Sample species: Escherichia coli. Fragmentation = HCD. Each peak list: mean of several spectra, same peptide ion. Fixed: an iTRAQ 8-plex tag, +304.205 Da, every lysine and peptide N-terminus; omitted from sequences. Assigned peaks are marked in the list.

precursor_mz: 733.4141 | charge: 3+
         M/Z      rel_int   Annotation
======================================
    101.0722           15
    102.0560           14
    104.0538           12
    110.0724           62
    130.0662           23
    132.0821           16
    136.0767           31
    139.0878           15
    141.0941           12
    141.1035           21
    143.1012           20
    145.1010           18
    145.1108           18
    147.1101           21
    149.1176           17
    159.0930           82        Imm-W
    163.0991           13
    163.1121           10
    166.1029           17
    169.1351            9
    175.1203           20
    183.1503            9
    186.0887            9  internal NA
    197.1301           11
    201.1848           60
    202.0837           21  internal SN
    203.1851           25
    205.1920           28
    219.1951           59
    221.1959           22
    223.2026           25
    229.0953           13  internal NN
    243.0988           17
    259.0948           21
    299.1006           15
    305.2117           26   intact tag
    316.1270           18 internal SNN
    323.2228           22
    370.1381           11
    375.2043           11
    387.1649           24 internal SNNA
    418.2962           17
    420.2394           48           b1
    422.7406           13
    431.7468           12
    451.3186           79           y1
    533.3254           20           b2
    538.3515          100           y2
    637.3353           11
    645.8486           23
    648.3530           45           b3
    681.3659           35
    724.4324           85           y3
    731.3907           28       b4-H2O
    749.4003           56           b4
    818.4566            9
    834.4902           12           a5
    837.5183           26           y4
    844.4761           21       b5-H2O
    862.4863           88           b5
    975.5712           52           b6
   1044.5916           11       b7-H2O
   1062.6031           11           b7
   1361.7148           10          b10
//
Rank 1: DIDTLISNNALWSK
Certainty: 99%
Alternatives: none
PTMs: only the fixed ones | Formula: C84[13C]14H160N24[15N]2O30 | Explained intensity: 51% | Protein: Carbonic anhydrase 2 (can, P61517) | Residues: 3-16